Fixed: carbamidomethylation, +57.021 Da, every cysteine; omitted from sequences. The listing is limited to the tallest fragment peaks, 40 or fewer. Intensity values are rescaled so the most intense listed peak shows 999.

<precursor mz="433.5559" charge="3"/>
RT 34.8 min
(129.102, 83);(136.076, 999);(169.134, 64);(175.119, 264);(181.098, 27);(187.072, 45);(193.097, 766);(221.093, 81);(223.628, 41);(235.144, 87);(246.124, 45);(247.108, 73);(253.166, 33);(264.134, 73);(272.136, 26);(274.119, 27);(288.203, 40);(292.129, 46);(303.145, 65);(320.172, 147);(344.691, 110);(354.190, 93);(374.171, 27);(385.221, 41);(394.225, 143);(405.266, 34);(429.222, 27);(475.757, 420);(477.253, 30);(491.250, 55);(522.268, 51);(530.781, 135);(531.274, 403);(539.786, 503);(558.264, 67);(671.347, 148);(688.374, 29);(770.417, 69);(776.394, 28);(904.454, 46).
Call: GYQYVLERDR
Confidence: 0.99
Other candidates: none in contention
Mods: none | Matched intensity: 80% | Backbone bonds with an ion: 6 of 9 | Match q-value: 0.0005 | Species: Homo sapiens | Residues the ladder does not order: G1-Y2, L6-E7, R8-D9
Assigned peaks: imm Y at 136.08; y1 at 175.12; a2 at 193.10; b2 at 221.09; y3^2+ at 223.63; int. YQ-CO at 264.13; y2-H2O at 272.14; int. YQ at 292.13; y5^2+ at 344.69; y6-H2O^2+ at 385.22; y6^2+ at 394.23; y3-NH3 at 429.22; y7^2+ at 475.76; y8-H2O^2+ at 530.78; y8-NH3^2+ at 531.27; y8^2+ at 539.79; y4-NH3 at 558.26; y5-NH3 at 671.35; y5 at 688.37; y6-NH3 at 770.42

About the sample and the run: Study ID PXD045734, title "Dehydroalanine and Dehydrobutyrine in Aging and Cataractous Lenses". Organism(s): Homo sapiens. Conditions of this sample: material: lens fiber cells; extract: urea-insoluble fraction; lens region: outer nucleus. The sample was digested using trypsin. Fragment spectra were generated by HCD and measured on Q Exactive.